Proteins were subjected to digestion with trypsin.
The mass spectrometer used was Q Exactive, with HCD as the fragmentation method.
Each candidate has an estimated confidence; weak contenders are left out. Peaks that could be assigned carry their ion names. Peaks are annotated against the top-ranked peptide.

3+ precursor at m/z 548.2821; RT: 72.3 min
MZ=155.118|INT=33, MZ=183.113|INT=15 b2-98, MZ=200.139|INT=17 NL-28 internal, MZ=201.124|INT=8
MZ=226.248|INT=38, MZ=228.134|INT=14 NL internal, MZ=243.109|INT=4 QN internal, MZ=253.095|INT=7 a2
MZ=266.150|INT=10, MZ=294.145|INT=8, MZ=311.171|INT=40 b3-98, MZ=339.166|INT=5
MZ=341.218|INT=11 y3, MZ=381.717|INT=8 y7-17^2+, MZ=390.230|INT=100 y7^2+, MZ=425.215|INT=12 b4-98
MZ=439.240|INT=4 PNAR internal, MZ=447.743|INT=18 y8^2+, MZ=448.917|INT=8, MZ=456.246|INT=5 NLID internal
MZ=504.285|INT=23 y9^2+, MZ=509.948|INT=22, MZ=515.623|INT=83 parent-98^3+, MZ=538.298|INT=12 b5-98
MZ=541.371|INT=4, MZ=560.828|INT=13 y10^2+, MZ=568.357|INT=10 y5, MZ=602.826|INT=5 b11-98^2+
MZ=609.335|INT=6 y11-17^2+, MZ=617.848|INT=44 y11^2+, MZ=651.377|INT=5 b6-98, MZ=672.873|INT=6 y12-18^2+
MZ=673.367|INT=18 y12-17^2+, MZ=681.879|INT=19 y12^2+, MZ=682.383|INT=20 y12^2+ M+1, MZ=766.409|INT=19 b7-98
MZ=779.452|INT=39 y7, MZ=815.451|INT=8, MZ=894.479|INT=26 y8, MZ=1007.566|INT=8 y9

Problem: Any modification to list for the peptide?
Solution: Yes, the peptide has phosphorylation on S1.

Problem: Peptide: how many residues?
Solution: Its length is 14 residues.

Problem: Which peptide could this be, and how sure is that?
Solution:
#1 S[+79.9663]LQNLIDPNARPPK [99%]

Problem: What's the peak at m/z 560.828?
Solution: At m/z 560.828 the ion is y10^2+, which denotes the last 10 residues (LIDPNARPPK), charge 2+.

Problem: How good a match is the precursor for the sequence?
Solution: Referenced to the computed m/z of 548.2819, the error is +0.3 ppm.

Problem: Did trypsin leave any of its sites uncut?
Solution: No.